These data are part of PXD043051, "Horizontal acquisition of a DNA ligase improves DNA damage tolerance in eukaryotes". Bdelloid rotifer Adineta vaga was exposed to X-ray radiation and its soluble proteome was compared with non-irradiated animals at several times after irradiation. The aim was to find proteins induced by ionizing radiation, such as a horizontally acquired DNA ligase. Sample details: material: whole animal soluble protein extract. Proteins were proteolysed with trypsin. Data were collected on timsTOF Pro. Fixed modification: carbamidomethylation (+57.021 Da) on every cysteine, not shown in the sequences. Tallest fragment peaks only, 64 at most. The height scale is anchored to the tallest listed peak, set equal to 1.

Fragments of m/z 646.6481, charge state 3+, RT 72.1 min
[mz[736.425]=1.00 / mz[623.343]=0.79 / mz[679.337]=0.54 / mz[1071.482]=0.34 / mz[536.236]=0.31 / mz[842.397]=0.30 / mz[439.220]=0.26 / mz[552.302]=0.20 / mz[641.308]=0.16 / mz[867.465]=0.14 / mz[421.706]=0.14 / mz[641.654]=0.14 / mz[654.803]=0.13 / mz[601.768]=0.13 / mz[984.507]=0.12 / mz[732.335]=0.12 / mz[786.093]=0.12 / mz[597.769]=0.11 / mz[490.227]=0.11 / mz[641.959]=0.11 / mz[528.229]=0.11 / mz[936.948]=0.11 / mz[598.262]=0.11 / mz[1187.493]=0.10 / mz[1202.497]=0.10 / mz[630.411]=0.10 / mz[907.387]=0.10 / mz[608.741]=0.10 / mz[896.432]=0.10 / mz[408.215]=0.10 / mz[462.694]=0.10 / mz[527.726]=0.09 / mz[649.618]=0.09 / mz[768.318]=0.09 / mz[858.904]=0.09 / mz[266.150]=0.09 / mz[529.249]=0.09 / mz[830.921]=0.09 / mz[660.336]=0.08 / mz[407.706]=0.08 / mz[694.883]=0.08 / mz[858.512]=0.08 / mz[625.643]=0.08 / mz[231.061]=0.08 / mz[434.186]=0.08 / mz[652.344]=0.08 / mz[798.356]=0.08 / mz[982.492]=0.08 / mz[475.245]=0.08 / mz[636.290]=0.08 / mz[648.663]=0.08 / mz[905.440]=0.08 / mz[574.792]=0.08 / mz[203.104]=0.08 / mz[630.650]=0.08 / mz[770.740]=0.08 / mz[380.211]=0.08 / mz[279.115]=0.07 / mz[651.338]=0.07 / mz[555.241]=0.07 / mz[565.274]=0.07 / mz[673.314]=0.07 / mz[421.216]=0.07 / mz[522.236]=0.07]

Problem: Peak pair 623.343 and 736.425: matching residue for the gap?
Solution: The observed gap, 113.082, agrees with the residue mass of leucine or isoleucine (L/I), 113.084.

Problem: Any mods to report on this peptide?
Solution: Negative.

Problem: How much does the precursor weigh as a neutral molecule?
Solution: It comes to 1936.922 Da, via (m/z − 1.00728) × 3.

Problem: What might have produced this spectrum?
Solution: FMRPFYNDMIAIYEK
Reliability: 0.99

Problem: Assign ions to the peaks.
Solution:
736.43  y6
623.34  y5
679.34  b5
1071.48  b8
536.24  b8++
842.40  b6
439.22  y3
552.30  y4
867.47  y7
421.71  b6++
601.77  b9++
528.23  b8-NH3++ iso1
1202.50  b9
896.43  b14++
527.73  b8-NH3++
982.49  y8
279.12  b2
421.22  y3-H2O
522.24  internal PFYN

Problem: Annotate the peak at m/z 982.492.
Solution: The peak at m/z 982.492 comes from y8, that is, the last 8 residues (DMIAIYEK), charge 1+.

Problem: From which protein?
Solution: 26S proteasome non-ATPase regulatory subunit 2 (EDS130_LOCUS25420, A0A814WBX1, Adineta ricciae), residues 84 to 98 (shared; other genes: 2).

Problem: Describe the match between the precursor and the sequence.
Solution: That is an error of +0.5 ppm, since the calculated m/z is 646.6478.

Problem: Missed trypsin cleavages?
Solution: No site was missed.